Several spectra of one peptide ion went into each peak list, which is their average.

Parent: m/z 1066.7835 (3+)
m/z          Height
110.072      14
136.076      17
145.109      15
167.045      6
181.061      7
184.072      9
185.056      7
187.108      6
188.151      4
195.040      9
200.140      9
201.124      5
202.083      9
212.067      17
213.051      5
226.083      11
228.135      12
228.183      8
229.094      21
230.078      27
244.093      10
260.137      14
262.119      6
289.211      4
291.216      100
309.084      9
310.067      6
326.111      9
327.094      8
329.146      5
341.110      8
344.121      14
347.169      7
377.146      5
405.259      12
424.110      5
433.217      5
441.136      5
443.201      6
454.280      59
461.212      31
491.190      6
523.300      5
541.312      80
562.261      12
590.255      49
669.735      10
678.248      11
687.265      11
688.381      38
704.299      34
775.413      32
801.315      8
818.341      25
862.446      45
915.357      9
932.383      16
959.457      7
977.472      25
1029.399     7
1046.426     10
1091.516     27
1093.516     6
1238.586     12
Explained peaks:
136.076	immonium Y
145.109	intact tag
184.072	SN-H2O internal
202.083	SN internal
226.083	NE-H2O internal
229.094	NN internal
230.078	ND internal
244.093	NE internal
260.137	b(1)+
262.119	NF internal
291.216	y(1)+
329.146	NDV internal
344.121	NND internal
347.169	b(2)+
377.146	DNF internal
433.217	a(3)+
443.201	b(3)-H2O+
454.280	y(2)+
461.212	b(3)+
491.190	NDNF internal
523.300	y(3)-H2O+
541.312	y(3)+
562.261	a(4)+
590.255	b(4)+
688.381	y(4)+
704.299	b(5)+
775.413	y(5)+
801.315	b(6)-NH3+
818.341	b(6)+
862.446	y(6)+
915.357	b(7)-NH3+
932.383	b(7)+
959.457	y(7)-H2O+
977.472	y(7)+
1029.399	b(8)-NH3+
1046.426	b(8)+
1091.516	y(8)+
1238.586	y(9)+
Sequence: (itraq4)-DSNENNNNNNDVENDNFNDSSFSYK(itraq4)
Estimated confidence: confident
Modified residues: an iTRAQ 4-plex tag on the N-terminus and an iTRAQ 4-plex tag on K25
Calculated monoisotopic mass: 3197.3286 Da
Explained intensity: 79%
Cleavages seen: 17 of 24
Order taken from the database: N9-N16

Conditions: In terms of species, the sample is from Plasmodium falciparum. Precursor fragmentation: HCD.